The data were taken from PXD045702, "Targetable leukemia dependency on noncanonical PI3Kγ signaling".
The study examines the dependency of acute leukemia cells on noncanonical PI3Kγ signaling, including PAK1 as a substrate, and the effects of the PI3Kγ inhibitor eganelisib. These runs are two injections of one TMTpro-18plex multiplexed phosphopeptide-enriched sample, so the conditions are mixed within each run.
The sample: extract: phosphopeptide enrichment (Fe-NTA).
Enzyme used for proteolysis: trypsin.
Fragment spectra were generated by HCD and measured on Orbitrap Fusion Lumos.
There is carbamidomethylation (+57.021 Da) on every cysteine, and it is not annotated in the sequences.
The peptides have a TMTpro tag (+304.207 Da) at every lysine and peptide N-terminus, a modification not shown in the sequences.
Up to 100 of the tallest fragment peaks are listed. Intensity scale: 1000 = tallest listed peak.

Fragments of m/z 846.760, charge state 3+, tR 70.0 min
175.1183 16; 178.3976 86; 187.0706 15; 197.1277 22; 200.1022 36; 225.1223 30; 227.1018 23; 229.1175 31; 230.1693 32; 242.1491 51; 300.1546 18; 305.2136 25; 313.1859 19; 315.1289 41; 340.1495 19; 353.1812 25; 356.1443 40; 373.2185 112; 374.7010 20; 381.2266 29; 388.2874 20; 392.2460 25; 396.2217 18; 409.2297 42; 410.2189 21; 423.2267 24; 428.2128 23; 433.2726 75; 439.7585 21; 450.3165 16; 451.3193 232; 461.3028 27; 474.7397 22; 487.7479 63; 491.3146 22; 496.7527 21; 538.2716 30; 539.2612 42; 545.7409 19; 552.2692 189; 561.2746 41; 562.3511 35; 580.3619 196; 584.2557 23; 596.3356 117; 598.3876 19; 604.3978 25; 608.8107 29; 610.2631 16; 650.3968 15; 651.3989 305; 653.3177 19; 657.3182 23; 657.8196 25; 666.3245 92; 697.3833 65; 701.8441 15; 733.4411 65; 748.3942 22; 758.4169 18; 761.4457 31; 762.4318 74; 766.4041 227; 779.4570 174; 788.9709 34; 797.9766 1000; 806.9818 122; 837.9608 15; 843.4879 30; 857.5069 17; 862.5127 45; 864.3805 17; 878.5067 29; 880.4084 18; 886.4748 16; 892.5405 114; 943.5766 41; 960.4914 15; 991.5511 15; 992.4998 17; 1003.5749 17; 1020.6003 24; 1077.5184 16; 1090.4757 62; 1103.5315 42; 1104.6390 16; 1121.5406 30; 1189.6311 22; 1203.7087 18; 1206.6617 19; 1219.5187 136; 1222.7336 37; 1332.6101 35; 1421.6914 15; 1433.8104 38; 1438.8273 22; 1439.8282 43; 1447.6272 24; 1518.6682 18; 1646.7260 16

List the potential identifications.
QYTS[Phospho]PEEIDAQLQAEK - firm

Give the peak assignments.
| m/z | ion |
|---|---|
| 300.1546 | internal IDA |
| 305.2136 | whole tag |
| 313.1859 | internal AQL |
| 315.1289 | internal DAQ |
| 356.1443 | internal PEE |
| 381.2266 | y4-H2O++ |
| 428.2128 | internal IDAQ |
| 433.2726 | b1+ |
| 451.3193 | y1+ |
| 562.3511 | y2-H2O+ |
| 580.3619 | y2+ |
| 584.2557 | internal PEEID |
| 596.3356 | b2+ |
| 651.3989 | y3+ |
| 697.3833 | b3+ |
| 761.4457 | y4-H2O+ |
| 762.4318 | y4-NH3+ |
| 766.4041 | b4-H3PO4+ |
| 779.4570 | y4+ |
| 864.3805 | b4+ |
| 892.5405 | y5+ |
| 992.4998 | b6-H3PO4+ |
| 1003.5749 | y6-NH3+ |
| 1020.6003 | y6+ |
| 1090.4757 | b6+ |
| 1121.5406 | b7-H3PO4+ |
| 1189.6311 | y8-NH3+ |
| 1206.6617 | y8+ |
| 1219.5187 | b7+ |
| 1332.6101 | b8+ |
| 1447.6272 | b9+ |
| 1518.6682 | b10+ |
| 1646.7260 | b11+ |

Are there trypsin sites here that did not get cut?
Count: 0.

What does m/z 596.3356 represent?
What appears at m/z 596.3356 is b2+, namely the first 2 residues (QY), charge 1+.

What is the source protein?
28 kDa heat- and acid-stable phosphoprotein (PDAP1, Q13442), residues 16 to 31.